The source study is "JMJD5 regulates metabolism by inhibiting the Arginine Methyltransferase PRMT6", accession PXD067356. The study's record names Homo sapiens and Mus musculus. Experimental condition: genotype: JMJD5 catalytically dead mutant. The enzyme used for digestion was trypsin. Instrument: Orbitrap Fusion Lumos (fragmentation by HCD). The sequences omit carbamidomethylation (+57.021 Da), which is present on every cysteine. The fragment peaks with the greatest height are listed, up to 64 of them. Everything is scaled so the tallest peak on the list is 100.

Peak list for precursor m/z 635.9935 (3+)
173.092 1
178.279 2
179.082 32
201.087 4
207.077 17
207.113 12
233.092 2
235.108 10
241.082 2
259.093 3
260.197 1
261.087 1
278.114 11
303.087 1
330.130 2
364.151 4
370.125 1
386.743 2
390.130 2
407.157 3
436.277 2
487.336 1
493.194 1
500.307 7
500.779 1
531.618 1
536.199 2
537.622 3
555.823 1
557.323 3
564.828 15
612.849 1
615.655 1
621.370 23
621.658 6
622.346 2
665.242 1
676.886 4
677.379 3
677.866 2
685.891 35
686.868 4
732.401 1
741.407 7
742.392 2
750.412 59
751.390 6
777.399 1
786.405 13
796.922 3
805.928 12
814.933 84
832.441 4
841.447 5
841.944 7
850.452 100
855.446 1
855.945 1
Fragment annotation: 487.336 y4 | 386.743 y6²⁺ | 436.277 y7²⁺ | 500.307 y8²⁺ | 564.828 y9²⁺ | 621.370 y10²⁺ | 685.891 y11²⁺ | 750.412 y12²⁺ | 814.933 y13²⁺ | 850.452 y14²⁺ | 207.077 b1 | 278.114 b2 | 407.157 b3 | 536.199 b4 | 665.242 b5 | 555.823 y9-H2O²⁺ | 676.886 y11-H2O²⁺ | 677.379 y11-NH3²⁺ | 741.407 y12-H2O²⁺ | 805.928 y13-H2O²⁺ | 841.447 y14-H2O²⁺ | 841.944 y14-NH3²⁺ | 179.082 a1 | 173.092 int. AE-CO | 201.087 int. AE | 241.082 int. EE-H2O | 259.093 int. EE | 330.130 int. AEE
Rank 1: [Carbamyl]-YAEEELEQVREALRK
Assignment confidence: 0.85
Could also be: something unlisted (0.15)
Modifications: carbamylation on the N-terminus | Formula: C81H132N24O29 | Precursor error: -0.3 ppm | Matched intensity: 82% | Cleavages seen: 10 of 14 | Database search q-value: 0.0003 | Precursor neutral mass: 1904.959 Da | Order not shown by the fragments: R10-E11, A12-K15